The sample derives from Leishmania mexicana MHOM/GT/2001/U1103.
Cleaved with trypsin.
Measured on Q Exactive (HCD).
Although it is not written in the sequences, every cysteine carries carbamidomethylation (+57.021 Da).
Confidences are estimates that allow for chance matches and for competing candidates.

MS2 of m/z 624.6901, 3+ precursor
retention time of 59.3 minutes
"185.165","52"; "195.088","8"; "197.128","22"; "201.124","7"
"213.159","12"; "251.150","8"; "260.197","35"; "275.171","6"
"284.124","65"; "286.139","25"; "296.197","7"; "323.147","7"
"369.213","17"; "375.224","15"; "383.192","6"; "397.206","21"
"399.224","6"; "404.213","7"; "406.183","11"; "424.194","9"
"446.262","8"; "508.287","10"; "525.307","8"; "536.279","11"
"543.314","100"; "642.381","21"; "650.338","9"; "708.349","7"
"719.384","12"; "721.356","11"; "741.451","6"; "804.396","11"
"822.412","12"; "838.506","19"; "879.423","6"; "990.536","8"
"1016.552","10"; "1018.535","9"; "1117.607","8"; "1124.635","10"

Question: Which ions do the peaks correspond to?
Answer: 185.165 [a2], 195.088 [HG internal], 197.128 [PV internal], 213.159 [b2], 251.150 [LH internal], 260.197 [y2], 284.124 [PAD internal], 286.139 [LGD internal], 296.197 [PVV internal], 323.147 [HGGA internal], 369.213 [ATPV internal], 375.224 [y3], 383.192 [VPAD internal], 397.206 [PADL internal], 399.224 [LGDL internal], 446.262 [y4], 525.307 [y5-H2O], 543.314 [y5], 642.381 [y6], 741.451 [y7], 838.506 [y8], 1016.552 [b11-H2O], 1124.635 [y12]

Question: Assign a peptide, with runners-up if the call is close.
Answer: VLGDLLHGGATPVVPADLK (99%)

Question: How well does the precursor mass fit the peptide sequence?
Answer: Calculated m/z 624.6912 implies an error of -1.7 ppm.

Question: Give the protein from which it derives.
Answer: Anoctamin transmembrane domain-containing protein (LMXM_13_0740, E9AP98), residues 388 to 406.

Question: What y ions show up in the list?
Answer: y2, y3, y4, y5, y6, y7, y8 and y12.